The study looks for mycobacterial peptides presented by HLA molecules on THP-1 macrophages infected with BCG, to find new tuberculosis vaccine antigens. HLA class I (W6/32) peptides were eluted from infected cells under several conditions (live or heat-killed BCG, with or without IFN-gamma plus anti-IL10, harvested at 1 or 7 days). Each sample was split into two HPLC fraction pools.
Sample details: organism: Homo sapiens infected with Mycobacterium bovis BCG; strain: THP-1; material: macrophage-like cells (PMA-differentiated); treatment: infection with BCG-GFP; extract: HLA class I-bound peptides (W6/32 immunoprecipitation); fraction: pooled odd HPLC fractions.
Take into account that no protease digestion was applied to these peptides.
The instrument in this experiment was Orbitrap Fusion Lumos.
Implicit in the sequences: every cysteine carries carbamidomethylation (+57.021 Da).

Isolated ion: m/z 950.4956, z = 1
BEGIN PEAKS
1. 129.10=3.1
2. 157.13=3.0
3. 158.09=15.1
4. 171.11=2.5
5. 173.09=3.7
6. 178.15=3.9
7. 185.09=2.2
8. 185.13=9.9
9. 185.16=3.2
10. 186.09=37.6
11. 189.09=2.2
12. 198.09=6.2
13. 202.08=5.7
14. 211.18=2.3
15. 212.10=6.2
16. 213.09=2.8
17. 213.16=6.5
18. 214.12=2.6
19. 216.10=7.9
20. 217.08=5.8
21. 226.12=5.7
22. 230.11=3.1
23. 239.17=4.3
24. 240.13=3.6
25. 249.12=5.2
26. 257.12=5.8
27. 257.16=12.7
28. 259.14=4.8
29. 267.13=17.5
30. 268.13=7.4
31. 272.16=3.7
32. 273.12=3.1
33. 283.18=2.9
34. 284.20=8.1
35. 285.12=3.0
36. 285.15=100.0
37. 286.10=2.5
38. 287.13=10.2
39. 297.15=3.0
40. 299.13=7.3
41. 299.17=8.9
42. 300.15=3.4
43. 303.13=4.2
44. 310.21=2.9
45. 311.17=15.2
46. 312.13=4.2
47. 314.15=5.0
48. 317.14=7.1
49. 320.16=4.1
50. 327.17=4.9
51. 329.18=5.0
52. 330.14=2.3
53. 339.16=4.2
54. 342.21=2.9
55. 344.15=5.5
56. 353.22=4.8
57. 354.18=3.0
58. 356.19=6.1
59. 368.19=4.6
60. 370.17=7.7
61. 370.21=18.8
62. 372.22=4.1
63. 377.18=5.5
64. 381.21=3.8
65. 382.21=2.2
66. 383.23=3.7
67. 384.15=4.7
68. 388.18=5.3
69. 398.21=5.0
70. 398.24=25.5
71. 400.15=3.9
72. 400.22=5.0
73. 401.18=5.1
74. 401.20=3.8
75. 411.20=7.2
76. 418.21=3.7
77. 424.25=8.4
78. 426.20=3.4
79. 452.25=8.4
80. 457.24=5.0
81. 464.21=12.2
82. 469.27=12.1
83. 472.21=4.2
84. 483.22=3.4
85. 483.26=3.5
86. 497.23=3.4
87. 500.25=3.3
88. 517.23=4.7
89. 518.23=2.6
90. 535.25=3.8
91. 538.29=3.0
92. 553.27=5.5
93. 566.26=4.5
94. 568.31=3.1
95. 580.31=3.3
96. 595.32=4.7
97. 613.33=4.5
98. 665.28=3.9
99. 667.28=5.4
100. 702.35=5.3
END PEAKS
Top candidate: NAVLASGATF 0.99
PTMs: none; Precursor error: +1.5 ppm; Share of listed intensity explained: 48%; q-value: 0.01; Source protein: Cytochrome c oxidase subunit 7B, mitochondrial (COX7B, P24311); Protein positions: 39-48; Observed mass: 949.488 Da
Explained peaks: {"a2": 158.09, "b2": 186.09, "internal-ASG-H2O": 198.09, "internal-GAT-H2O": 212.10, "internal-ASG": 216.10, "internal-GAT": 230.11, "y2-H2O": 249.12, "a3": 257.16, "y2": 267.13, "internal-LAS": 272.16, "internal-AVL": 284.20, "b3": 285.15, "internal-ASGA": 287.13, "internal-SGAT": 317.14, "y3-H2O": 320.16, "internal-LASG": 329.18, "y4-H2O": 377.18, "b4": 398.24, "b5-NH3": 452.25, "y5-H2O": 464.21, "b5": 469.27, "y6-H2O": 535.25, "b6-H2O": 538.29, "b7-H2O": 595.32, "b7": 613.33}